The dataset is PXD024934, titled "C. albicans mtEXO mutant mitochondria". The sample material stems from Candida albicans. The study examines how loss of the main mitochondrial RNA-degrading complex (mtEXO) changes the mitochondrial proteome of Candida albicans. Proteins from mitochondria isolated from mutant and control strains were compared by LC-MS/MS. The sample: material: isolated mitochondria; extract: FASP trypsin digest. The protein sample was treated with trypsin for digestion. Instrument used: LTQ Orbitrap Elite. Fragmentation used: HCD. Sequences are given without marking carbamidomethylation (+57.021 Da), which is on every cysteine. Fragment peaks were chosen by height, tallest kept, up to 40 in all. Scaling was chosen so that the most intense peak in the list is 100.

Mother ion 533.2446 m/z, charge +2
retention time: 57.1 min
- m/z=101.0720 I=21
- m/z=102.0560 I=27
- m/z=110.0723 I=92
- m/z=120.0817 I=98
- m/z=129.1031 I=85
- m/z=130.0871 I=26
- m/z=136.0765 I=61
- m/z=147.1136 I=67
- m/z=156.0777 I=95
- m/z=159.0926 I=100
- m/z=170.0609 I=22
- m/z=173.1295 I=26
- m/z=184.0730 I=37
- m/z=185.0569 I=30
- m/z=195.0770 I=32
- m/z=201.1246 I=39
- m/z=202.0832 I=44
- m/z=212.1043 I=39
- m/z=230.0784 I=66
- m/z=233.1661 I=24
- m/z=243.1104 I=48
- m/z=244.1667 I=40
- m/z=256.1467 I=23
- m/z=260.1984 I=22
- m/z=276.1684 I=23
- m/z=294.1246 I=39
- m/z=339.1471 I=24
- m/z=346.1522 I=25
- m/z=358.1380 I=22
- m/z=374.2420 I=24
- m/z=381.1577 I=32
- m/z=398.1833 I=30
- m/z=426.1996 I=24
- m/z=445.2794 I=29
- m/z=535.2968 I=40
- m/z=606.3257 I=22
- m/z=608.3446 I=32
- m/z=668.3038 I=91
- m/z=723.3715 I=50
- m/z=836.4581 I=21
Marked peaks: 156.0777 = y1 +H, 243.1104 = y2 +S, 358.1380 = y3 +D, 668.3038 = y6 +PNV, 212.1043 = b2 +NP, 398.1833 = b3 +W, 195.0770 = b2-NH3, 381.1577 = b3-NH3, 426.1996 = int(PNVD), 110.0723 = imm H, 159.0926 = imm W
Proposed peptide: NPWPNVDSH
Chance of being right: 99%
Alternatives: -
Chemical formula: C47H64N14O15
Intensity explained: 36%
Bond coverage: 5 of 8
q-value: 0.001
Protein's organism: Candida albicans
Precursor neutral mass: 1064.475 Da
Order not fixed by the main ion series: N1-P2, P4-V6